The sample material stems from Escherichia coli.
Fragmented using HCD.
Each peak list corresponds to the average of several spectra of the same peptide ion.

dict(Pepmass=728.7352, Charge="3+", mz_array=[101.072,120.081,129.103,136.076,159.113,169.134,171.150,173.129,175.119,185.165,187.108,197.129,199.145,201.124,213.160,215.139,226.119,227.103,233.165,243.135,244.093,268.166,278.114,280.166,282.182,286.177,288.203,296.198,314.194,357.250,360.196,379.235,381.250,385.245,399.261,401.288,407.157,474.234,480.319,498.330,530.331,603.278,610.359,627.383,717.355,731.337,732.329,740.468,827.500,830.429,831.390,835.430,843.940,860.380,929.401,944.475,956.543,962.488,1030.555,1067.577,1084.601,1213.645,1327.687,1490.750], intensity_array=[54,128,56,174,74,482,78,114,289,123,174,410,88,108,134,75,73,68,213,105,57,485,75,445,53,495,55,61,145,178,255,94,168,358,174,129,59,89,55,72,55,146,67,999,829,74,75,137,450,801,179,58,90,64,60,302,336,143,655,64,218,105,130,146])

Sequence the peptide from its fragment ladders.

The precursor ion at m/z 728.7352 carries charge 3+, so its neutral mass is 2183.184 Da.

y series from the C-terminal end, starting value H2O + H+ (19.018):
y1 175.119: +156.101 = R
y2 288.203: +113.084 = L/I
y3 401.288: +113.085 = L/I
y4 530.331: +129.043 = E
y5 627.383: +97.052 = P
y6 740.468: +113.085 = L/I
y7 827.500: +87.032 = S
y8 956.543: +129.043 = E
y9 1084.601: +128.058 = Q
y10 1213.645: +129.044 = E
y11 1327.687: +114.042 = N
y12 1490.750: +163.063 = Y
MH+ - last y ion: 693.44 = a gap, not read here

Series: b; read from: N-terminus; start: a proton (1.007):
b2 187.108: +186.101 = perhaps S + V (order unknown)
b3 286.177: +99.069 = V
b4 385.245: +99.068 = V
b5 498.330: +113.085 = L/I

Between the cleavages of b 498.330 and y 1490.750, by the precursor mass: 196.12 = perhaps P + V (order unknown)

Combined: <186.101>VVL<196.12>YNEQESLPELLR. These steps give only the mass of each gap. Mass does not tell L from I, so L stands for either.

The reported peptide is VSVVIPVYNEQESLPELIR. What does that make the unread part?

VS weighs 186.100, for the gap of 186.101.
PV weighs 196.121, for the gap of 196.12.
Whole peptide: calculated 2183.184 Da, measured 2183.184.

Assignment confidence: 99%
Annotated peaks:
101.072	imm. Q
136.076	imm. Y
159.113	a_2
169.134	int(PV-CO)
171.150	int(VV-CO)
173.129	int(SL-CO)
175.119	y_1
185.165	int(VI-CO)
187.108	b_2
197.129	int(PV)
199.145	int(VV)
201.124	int(SL)
213.160	int(VI)
215.139	int(EL-CO)
227.103	int(PE)
243.135	int(EL)
244.093	int(NE)
268.166	b_3-H2O
278.114	int(YN)
286.177	b_3
288.203	y_2
314.194	y_5 2+
357.250	a_4
360.196	int(PVY)
385.245	b_4
399.261	int(SVVI)
401.288	y_3
407.157	int(YNE)
474.234	int(PVYN)
480.319	b_5-H2O
498.330	b_5
530.331	y_4
603.278	int(PVYNE)
610.359	y_5-NH3
627.383	y_5
731.337	int(PVYNEQ)
740.468	y_6
827.500	y_7
835.430	y_14-NH3 2+
843.940	y_14 2+
956.543	y_8
1067.577	y_9-NH3
1084.601	y_9
1213.645	y_10
1327.687	y_11
1490.750	y_12